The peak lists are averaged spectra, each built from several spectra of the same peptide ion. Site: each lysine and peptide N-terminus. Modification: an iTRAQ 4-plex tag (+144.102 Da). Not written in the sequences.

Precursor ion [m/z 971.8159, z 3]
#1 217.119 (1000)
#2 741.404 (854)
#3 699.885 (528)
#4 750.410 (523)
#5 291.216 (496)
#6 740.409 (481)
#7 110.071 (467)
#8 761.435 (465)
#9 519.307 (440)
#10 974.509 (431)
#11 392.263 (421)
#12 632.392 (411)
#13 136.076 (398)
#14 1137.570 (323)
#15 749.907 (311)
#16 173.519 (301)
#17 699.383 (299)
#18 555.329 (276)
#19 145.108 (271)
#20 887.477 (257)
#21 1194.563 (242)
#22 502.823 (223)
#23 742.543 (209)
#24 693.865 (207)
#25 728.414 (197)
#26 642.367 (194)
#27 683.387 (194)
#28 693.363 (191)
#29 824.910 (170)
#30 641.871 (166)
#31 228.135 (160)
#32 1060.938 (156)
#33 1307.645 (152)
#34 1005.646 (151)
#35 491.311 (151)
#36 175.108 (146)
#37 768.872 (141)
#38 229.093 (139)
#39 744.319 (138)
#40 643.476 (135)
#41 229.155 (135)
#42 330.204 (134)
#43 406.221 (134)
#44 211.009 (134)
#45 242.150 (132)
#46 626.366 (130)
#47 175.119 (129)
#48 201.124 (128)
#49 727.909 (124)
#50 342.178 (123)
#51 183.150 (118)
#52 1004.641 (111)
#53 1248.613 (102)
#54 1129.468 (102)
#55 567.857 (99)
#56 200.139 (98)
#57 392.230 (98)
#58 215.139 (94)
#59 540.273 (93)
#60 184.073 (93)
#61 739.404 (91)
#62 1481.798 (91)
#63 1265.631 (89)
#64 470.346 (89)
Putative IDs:
* FGGLLEGNM[Oxidation]DINNLQYSFGGAYTK, near certain, 99%
Chemical formula: C125[13C]6H197N31[15N]2O40S
Calculated monoisotopic mass: 2912.4258 Da
What each peak is: 136.076 imm. Y | 145.108 intact tag | 228.135 internal-GGL | 291.216 y1 | 342.178 internal-INN | 392.263 y2 | 406.221 b3 | 491.311 a4 | 519.307 b4 | 555.329 y3 | 626.366 y4 | 632.392 b5 | 683.387 y5 | 740.409 y6 | 761.435 b6 | 887.477 y7 | 974.509 y8 | 1137.570 y9 | 1194.563 b10 | 1248.613 y10-17 | 1265.631 y10 | 1307.645 b11

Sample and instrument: Sample origin: Plasmodium falciparum. Fragmentation: HCD.